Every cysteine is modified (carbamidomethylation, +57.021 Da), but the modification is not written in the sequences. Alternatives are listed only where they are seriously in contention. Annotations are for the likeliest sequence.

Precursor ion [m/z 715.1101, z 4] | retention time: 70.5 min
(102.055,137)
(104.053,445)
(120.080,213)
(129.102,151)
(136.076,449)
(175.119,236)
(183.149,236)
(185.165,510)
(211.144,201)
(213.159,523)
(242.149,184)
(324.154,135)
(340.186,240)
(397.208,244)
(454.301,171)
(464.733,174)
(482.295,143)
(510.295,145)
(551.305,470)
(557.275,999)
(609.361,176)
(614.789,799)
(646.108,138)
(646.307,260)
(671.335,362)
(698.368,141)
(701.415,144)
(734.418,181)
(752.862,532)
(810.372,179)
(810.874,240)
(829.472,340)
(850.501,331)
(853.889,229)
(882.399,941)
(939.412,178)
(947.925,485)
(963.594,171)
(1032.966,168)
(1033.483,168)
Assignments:
175.119	y1
551.305	y4
464.733	y7++
557.275	y9++
614.789	y10++
671.335	y11++
752.862	y12++
810.372	y13++
853.889	y14++
882.399	y15++
947.925	y16++
1032.966	y18++
213.159	b2
454.301	b4
850.501	b8
963.594	b9
939.412	y16-NH3++
185.165	a2
183.149	int PL-CO
211.144	int PL
242.149	int LQ
340.186	int PLE
397.208	int PLEG
510.295	int PLEGI
102.055	imm(E)
104.053	imm(M)
136.076	imm(Y)
810.874	y13++ 13C
Assignment: VILQPLEGIMGSDYIN(+0.98)ANYVDGYRR, 90% / VILQPLEGIMGSDYINAN(+0.98)YVDGYRR, 5%
Localization is not certain.
Modified residues: deamidation on N16 | Molecular formula: C127H197N33O40S | Precursor error: -0.1 ppm | Explained intensity: 82% | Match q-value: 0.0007 | Neutral mass: 2856.411 Da

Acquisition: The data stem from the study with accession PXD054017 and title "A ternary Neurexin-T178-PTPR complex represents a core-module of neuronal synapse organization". Organisms in this study: Mus musculus and Rattus norvegicus. Cleavage enzyme: trypsin.